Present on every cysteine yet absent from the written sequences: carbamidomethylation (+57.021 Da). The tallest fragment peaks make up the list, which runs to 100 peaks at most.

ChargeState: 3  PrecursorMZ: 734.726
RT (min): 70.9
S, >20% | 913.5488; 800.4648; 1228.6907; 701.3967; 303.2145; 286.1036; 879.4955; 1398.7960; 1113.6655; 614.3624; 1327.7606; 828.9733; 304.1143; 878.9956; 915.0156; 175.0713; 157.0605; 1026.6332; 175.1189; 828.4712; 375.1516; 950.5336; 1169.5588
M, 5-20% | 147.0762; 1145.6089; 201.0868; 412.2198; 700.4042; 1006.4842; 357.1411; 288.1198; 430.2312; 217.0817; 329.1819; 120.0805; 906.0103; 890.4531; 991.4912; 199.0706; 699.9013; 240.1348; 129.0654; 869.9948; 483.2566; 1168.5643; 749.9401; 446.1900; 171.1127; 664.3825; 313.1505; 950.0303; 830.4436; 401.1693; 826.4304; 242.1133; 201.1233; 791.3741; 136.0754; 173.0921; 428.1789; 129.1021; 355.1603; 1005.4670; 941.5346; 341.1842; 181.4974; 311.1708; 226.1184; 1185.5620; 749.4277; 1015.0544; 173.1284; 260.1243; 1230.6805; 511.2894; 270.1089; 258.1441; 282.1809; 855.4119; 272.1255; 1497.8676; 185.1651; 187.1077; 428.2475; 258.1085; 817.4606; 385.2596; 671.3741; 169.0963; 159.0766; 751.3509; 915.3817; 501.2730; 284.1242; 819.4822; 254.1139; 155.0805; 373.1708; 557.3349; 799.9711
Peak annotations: 175.12 y_1 +R, 303.21 y_2 +K, 614.36 y_5 +PVD, 701.40 y_6 +S, 800.46 y_7 +V, 913.55 y_8 +I, 1026.63 y_9 +I, 1113.67 y_10 +S, 557.33 y_10++, 1228.69 y_11 +D, 1327.76 y_12 +V, 664.38 y_12++, 1398.80 y_13 +A, 699.90 y_13++, 1497.87 y_14 +V, 828.47 y_16++ +GT, 879.00 y_17++ +T, 950.03 y_19++ +AA, 175.07 b_2 +SS, 304.11 b_3 +E, 375.15 b_4 +A, 446.19 b_5 +A, 869.99 y_17-H2O++, 157.06 b_2-H2O, 286.10 b_3-H2O, 357.14 b_4-H2O, 428.18 b_5-H2O, 147.08 a_2, 155.08 internal AT-H2O, 159.08 internal TG, 169.10 internal VS-H2O, 171.11 internal VA, 173.09 internal AT, 173.13 internal TV-CO, 187.11 internal VS, 199.07 internal SE-H2O, 201.09 internal EA, 201.12 internal TV, 217.08 internal SE, 240.13 internal GTV-H2O, 242.11 internal TGT-H2O, 254.11 internal EAA-H2O, 258.14 internal GTV, 260.12 internal TGT, 270.11 internal SEA-H2O, 272.13 internal EAA, 288.12 internal SEA, 329.18 internal GTVA, 373.17 internal EAAT, 700.40 y_13++ iso1, 828.97 y_16++ iso1, 879.50 y_17++ iso1, 950.53 y_19++ iso1
Candidates:
1) SSEAATGTVAVDSIIVSPVDKR - secure, 99%
Calculated monoisotopic mass: 2201.1539 Da
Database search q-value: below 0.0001
Protein's organism: Toxoplasma gondii
Precursor neutral mass: 2201.156 Da
Order taken from the database: G7-T8, P18-D20

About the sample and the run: Source organism: Toxoplasma gondii ME49. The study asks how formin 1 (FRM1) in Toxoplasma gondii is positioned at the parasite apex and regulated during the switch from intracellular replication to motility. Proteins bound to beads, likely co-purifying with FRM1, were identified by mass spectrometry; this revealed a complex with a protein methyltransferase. The sample: strain: ME49; extract: in-gel tryptic digest. Peptides were produced with trypsin as the protease. The measurements were made on Orbitrap Eclipse.